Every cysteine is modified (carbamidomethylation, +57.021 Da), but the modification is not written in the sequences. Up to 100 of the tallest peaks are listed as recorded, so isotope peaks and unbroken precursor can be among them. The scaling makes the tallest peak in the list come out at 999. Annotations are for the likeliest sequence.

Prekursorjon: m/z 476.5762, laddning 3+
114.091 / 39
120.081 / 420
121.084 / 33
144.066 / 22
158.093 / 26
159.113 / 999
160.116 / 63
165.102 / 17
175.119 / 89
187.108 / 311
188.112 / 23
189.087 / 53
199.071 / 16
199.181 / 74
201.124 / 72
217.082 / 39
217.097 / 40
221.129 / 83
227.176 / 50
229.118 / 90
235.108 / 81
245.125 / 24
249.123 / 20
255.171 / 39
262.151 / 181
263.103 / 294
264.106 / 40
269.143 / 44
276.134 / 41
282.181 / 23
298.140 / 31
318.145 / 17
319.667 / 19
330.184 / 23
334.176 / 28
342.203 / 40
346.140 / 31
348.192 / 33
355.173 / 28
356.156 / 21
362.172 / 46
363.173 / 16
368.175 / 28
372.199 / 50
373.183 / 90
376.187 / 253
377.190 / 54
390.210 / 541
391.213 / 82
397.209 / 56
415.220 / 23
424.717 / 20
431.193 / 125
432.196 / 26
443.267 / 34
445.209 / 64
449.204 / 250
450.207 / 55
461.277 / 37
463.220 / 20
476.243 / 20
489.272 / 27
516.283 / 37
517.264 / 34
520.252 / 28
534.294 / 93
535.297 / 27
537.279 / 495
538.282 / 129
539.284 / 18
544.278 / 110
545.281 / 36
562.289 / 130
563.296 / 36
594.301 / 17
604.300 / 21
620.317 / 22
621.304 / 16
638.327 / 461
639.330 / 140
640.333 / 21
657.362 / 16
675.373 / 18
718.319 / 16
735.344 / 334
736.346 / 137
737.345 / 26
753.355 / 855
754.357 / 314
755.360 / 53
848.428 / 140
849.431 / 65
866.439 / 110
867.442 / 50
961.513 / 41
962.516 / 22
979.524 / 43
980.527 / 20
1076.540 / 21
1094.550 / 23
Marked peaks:
- y1, 175.119
- y2, 262.151
- y3, 390.210
- y4, 537.279
- y4^2, 269.143
- y5, 638.327
- y5^2, 319.667
- y6, 753.355
- y7, 866.439
- y8, 979.524
- y9, 1094.550
- b2, 187.108
- b3, 334.176
- b4, 449.204
- b5, 562.289
- b6, 675.373
- y1-NH3, 158.093
- y2-NH3, 245.125
- y3-H2O, 372.199
- y3-NH3, 373.183
- y4-NH3, 520.252
- y5-H2O, 620.317
- y6-H2O, 735.344
- y6-H2O^2, 368.175
- y7-H2O, 848.428
- y7-H2O^2, 424.717
- y8-H2O, 961.513
- y9-H2O, 1076.540
- b4-H2O, 431.193
- b5-H2O, 544.278
- b6-H2O, 657.362
- a2, 159.113
- a5, 534.294
- int(DT-CO), 189.087
- int(DT-H2O), 199.071
- int(LI-CO), 199.181
- int(DL-CO), 201.124
- int(DT), 217.082
- int(TF-CO), 221.129
- int(LI), 227.176
- int(DL), 229.118
- int(FD-CO), 235.108
- int(TF), 249.123
- int(FD), 263.103
- int(FQ), 276.134
- int(DLI), 342.203
- int(VFD), 362.172
- int(FDL), 376.187
- int(FDLI), 489.272
- immonium F, 120.081
- immonium F isotope, 121.084
- a2 isotope, 160.116
- b2 isotope, 188.112
- int(FD) isotope, 264.106
- int(VFD) isotope, 363.173
- int(FDL) isotope, 377.190
- y3 isotope, 391.213
- b4-H2O isotope, 432.196
- b4 isotope, 450.207
- a5 isotope, 535.297
- y4 isotope, 538.282
- y4 2nd isotope, 539.284
- b5-H2O isotope, 545.281
- b5 isotope, 563.296
- y5 isotope, 639.330
- y5 2nd isotope, 640.333
- y6-H2O isotope, 736.346
- y6-H2O 2nd isotope, 737.345
- y6 isotope, 754.357
- y6 2nd isotope, 755.360
- y7-H2O isotope, 849.431
- y7 isotope, 867.442
- y8-H2O isotope, 962.516
- y8 isotope, 980.527
Candidate: SVFDLIDTFQSR
Confidence: 0.99
Modified residues: none
Chemical formula: C64H98N16O21
Monoisotopic mass: 1426.7092 Da
Mass error: -1.7 ppm
Bond coverage: 10 of 11
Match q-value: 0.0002
Source protein: Coiled-coil domain-containing protein 80 (CCDC80, Q76M96)
Location: 735-746
Protein's organism: Homo sapiens
Measured neutral mass: 1426.707 Da
Order not fixed by the main ion series: S1-V2

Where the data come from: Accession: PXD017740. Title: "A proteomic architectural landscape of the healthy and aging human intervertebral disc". Sample from Homo sapiens. Spatial proteomics of human lumbar intervertebral discs from a young and an aged cadaver, sampling 11 locations (outer and inner annulus fibrosus, nucleus pulposus and transition zone) across three disc levels to build a reference proteome and describe age-related changes. The sample: material: intervertebral disc; extract: 4M guanidine hydrochloride extract, tryptic peptides; fraction: high pH reversed-phase fraction 2. The protease used was trypsin. Spectra from Orbitrap Fusion Lumos, fragmentation method HCD.